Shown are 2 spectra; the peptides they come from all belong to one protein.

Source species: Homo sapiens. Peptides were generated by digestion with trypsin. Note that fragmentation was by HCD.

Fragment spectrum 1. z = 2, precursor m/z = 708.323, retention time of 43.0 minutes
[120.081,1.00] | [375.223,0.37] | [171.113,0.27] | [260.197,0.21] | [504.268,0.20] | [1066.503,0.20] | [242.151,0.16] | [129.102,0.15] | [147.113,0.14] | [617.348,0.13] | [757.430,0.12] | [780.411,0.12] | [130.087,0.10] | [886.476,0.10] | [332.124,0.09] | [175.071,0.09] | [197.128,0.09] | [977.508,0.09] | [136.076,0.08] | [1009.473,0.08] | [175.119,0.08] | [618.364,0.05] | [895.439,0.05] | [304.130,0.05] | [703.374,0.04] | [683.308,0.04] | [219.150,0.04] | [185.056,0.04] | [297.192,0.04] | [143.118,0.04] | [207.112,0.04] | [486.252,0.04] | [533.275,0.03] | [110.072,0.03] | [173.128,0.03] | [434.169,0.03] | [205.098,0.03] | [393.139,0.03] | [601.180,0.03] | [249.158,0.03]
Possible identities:
1. DSFGNDYIEN[+0.9840]LK (very strong)
Peak labels:
- y1, 147.113
- y2, 260.197
- y3, 375.223
- y4, 504.268
- y5, 617.348
- y6, 780.411
- y7, 895.439
- y8, 1009.473
- y9, 1066.503
- y1-H2O, 129.102
- y1-NH3, 130.087
- y4-H2O, 486.252
- b2-H2O, 185.056
- b3-H2O, 332.124
- a2, 175.071
- int FG, 205.098
- int NDY, 393.139
- int FGND, 434.169
- F immonium, 120.081
- Y immonium, 136.076

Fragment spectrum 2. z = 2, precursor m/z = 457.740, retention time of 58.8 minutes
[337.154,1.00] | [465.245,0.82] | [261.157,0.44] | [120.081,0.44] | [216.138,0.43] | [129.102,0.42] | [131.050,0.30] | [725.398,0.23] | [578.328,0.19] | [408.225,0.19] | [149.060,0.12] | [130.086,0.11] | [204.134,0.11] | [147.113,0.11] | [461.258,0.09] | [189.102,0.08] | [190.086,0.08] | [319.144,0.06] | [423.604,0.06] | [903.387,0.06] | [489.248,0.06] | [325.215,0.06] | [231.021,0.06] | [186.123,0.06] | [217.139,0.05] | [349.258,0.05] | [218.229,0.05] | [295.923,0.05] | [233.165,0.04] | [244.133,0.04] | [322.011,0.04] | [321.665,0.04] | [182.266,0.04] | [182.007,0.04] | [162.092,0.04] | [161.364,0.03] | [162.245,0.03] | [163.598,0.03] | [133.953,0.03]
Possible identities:
1. [+42.0106]-FFIGFGGK (strong)
Peak labels:
- y1, 147.113
- y2, 204.134
- y3, 261.157
- y4, 408.225
- y5, 465.245
- y6, 578.328
- y7, 725.398
- b1, 190.086
- b2, 337.154
- y1-H2O, 129.102
- y1-NH3, 130.086
- y2-H2O, 186.123
- b2-H2O, 319.144
- b4-H2O, 489.248
- a1, 162.092
- F immonium, 120.081

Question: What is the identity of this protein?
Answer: Ribokinase (RBKS, Q9H477).

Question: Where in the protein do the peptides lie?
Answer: FFIGFGGK (47-54), DSFGNDYIENLK (78-89).

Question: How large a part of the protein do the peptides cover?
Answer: 20/322 residues (6%).